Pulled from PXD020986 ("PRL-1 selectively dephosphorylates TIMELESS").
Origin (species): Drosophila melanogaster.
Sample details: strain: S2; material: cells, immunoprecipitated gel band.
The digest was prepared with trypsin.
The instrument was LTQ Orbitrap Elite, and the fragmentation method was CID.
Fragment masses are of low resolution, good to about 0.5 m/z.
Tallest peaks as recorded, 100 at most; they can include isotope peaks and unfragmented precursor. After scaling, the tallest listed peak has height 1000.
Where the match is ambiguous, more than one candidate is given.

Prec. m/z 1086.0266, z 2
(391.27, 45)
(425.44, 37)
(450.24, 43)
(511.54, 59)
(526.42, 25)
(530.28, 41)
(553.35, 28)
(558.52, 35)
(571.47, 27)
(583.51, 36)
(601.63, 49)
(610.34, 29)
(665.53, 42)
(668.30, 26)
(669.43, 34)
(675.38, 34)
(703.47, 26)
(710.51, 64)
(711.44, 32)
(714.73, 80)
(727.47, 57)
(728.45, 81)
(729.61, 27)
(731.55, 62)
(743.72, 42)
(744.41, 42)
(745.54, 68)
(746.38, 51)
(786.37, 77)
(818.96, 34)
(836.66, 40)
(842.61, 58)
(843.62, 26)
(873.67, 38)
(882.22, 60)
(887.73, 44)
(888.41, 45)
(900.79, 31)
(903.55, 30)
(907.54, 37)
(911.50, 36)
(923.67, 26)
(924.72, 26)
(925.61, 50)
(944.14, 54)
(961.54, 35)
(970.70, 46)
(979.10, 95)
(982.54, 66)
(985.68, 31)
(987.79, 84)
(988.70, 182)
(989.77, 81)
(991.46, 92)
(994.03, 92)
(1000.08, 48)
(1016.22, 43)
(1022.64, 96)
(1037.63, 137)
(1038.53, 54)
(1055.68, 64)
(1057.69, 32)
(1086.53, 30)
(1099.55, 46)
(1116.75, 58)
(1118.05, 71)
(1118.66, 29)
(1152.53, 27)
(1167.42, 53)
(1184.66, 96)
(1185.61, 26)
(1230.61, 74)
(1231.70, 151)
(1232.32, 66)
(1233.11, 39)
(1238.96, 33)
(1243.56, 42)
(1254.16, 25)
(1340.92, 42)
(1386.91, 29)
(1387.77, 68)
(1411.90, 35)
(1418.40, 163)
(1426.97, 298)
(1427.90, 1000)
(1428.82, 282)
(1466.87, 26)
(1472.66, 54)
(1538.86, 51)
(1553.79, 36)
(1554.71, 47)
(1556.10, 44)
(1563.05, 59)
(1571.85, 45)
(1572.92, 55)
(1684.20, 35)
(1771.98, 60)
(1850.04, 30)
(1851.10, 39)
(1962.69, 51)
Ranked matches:
1. TNASDQQPVNESDALAEILR (very high, 99%)
Modifications: none
Elemental formula: C89H147N27O36
Mass error: -5.3 ppm
Share of listed intensity explained: 23%
Bonds covered: 8 of 19
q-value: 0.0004
Protein's organism: Drosophila melanogaster
Measured neutral mass: 2170.039 Da
Order taken from the database: T1-Q7, V9-N10, A16-R20
Fragment annotation:
601.63: y5
714.73: y6
900.79: y8
987.79: y9
1116.75: y10
665.53: y12²⁺
1426.97: y13
745.54: b7
842.61: b8
1055.68: b10
1184.66: b11
1386.91: b13
583.51: y5-H2O
970.70: y9-NH3
727.47: b7-H2O
728.45: b7-NH3
923.67: b9-H2O
1037.63: b10-H2O
1553.79: b15-NH3
729.61: b7-NH3 M+1
843.62: b8 M+1
1038.53: b10-H2O M+1
1185.61: b11 M+1